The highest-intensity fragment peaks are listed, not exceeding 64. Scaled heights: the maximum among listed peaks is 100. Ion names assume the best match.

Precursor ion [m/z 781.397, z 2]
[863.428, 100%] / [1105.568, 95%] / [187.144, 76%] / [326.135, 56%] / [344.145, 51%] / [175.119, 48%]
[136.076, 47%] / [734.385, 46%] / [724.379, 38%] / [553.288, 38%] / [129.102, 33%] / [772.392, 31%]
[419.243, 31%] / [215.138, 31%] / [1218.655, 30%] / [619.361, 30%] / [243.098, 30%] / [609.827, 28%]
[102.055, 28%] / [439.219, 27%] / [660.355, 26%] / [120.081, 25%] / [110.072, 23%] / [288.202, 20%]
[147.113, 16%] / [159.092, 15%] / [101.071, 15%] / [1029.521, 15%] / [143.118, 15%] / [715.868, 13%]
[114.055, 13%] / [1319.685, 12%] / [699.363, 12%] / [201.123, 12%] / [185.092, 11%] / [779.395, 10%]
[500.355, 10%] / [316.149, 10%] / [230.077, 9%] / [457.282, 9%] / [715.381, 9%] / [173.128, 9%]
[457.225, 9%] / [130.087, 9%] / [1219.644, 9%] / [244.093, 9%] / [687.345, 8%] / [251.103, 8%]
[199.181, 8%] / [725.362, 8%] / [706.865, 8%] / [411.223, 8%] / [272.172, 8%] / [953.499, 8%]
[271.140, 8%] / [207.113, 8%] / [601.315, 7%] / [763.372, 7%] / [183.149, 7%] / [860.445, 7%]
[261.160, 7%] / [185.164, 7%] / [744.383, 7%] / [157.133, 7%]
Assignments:
102.055: imm(E)
114.055: b(1)
173.128: internal SI-CO
175.119: y(1)
187.144: internal TL-CO
201.123: internal SI
215.138: internal TL
243.098: b(2)
288.202: y(2)
316.149: a(3)
326.135: b(3)-H2O
344.145: b(3)
419.243: y(3)
439.219: b(4)-H2O
457.225: b(4)
553.288: y(8)^2+
601.315: y(9)-NH3^2+
609.827: y(9)^2+
619.361: y(5)
660.355: y(10)^2+
699.363: b(5)
715.868: y(11)-H2O^2+
734.385: y(6)
772.392: parent-H2O^2+
863.428: y(7)
1105.568: y(8)
1218.655: y(9)
1319.685: y(10)
Assignment: (ac)-AETLK(gg)EDSIMIR
Match confidence: confident, 99%
Chemical formula: C65H112N18O24S; Theoretical neutral mass: 1560.7818 Da; Bond coverage: 10 of 11; Observed mass: 1560.779 Da; Stretches of unproven order: S8-I9

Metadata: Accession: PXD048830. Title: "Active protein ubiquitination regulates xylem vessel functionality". The sample was sourced from Arabidopsis thaliana. Experimental condition: material: seedling; treatment: dexamethasone (DEX); dose: 10 uM; time: 6 h; medium: Murashige and Skoog medium; extract: ubiquitin remnant (K-ε-GG) peptide immunoprecipitation. Cleavage enzyme: trypsin. Instrument used: Q Exactive Plus. Fragmentation used: HCD.